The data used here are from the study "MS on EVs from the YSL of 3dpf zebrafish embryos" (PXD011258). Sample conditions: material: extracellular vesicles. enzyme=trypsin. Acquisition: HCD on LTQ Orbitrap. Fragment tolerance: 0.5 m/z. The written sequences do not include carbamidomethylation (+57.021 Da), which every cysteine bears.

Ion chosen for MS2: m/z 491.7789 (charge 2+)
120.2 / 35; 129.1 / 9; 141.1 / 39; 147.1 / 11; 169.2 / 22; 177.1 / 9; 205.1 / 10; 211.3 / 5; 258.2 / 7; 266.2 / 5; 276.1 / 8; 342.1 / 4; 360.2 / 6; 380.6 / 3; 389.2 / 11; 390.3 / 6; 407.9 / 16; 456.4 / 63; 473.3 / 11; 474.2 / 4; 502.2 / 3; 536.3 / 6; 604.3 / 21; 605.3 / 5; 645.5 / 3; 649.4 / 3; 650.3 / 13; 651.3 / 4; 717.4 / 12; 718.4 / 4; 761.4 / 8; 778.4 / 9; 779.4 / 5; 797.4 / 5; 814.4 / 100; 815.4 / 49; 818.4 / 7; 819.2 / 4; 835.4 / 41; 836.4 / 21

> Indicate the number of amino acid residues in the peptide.
It contains 10 residues.

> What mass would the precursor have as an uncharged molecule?
981.543 Da, which is the difference m/z − 1.00728 multiplied by 2.

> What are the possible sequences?
1) APPLMIAGGR | 0.99

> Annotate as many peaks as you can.
360.2 -> y4, 473.3 -> y5, 604.3 -> y6, 717.4 -> y7, 814.4 -> y8, 407.9 -> y8++, 456.4 -> y9++, 169.2 -> b2, 266.2 -> b3, 342.1 -> y4-H2O, 797.4 -> y8-NH3, 141.1 -> a2, 474.2 -> y5 M+1, 718.4 -> y7 M+1, 815.4 -> y8 M+1